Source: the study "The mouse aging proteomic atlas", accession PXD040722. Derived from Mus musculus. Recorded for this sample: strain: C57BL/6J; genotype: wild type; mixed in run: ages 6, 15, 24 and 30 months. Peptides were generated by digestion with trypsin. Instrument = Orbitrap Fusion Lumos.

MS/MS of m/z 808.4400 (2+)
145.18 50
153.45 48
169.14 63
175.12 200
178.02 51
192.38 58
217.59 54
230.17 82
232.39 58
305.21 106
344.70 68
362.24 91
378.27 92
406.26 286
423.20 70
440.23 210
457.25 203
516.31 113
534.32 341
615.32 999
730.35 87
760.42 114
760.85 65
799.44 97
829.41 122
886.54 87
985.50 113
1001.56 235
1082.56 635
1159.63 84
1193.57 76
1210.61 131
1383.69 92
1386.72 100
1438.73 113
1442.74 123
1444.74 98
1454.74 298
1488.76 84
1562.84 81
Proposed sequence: [TMTpro]-TQPGVVDASPGQR
Probability correct: 99%
Chemical formula: C62[13C]7H115N19[15N]2O23
Mass error: +0.3 ppm
Intensity explained: 68%
Protein's organism: Mus musculus
Measured neutral mass: 1614.865 Da
Peak identities:
y1+: 175.12
y4+: 457.25
y6+: 615.32
y7+: 730.35
y8+: 829.41
y10+: 985.50
y11+: 1082.56
y12+: 1210.61
b1+: 406.26
b2+: 534.32
b6+: 886.54
b7+: 1001.56
b9+: 1159.63
y4-NH3+: 440.23
b2-H2O+: 516.31
a1+: 378.27
p-H2O++: 799.44
intact tag: 305.21